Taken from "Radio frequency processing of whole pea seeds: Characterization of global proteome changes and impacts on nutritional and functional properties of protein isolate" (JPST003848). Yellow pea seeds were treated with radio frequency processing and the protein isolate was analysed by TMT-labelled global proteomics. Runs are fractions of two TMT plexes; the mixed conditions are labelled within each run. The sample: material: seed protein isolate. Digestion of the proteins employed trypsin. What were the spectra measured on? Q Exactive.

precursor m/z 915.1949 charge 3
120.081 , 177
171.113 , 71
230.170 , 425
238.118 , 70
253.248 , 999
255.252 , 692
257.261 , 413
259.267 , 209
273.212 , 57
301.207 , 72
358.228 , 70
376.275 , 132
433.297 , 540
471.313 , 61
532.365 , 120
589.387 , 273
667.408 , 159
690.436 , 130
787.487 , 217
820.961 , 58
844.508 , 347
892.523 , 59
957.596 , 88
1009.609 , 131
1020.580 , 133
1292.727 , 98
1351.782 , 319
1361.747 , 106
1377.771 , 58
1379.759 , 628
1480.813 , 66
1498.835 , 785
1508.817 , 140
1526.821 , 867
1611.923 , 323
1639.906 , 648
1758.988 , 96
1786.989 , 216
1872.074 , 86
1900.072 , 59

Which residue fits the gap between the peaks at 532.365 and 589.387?
The gap amounts to 57.022; the matching residue is glycine (G) at residue mass 57.021.

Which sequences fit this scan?
1) (+229.16)-AGLGRPQQPTGSFLFLGPTGVGK(+229.16) - 99%

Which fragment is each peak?
1526.821: b13, 1498.835: a13, 1639.906: b14, 1379.759: b12, 433.297: y2, 230.170: cleaved tag, 844.508: y7, 1611.923: a14, 589.387: y4, 787.487: y6, 1786.989: b15, 120.081: Imm-F, 667.408: b5-NH3, 1508.817: b13-H2O, 1020.580: b8-NH3, 376.275: y1, 690.436: y5, 532.365: y3, 1361.747: b12-H2O, 1292.727: b11, 1758.988: a15, 957.596: y8, 1872.074: a16, 301.207: b1, 171.113: int(GL), 358.228: b2, 471.313: b3, 1900.072: b16, 892.523: b7-NH3, 273.212: a1

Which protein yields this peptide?
Chaperone protein ClpB1 (KIW84_041583, A0A9D4XD03, Pisum sativum), residues 593 to 615 (other genes whose proteins hold it: 1).

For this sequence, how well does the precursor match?
m/z calculated: 915.1935. Resulting error: +1.5 ppm.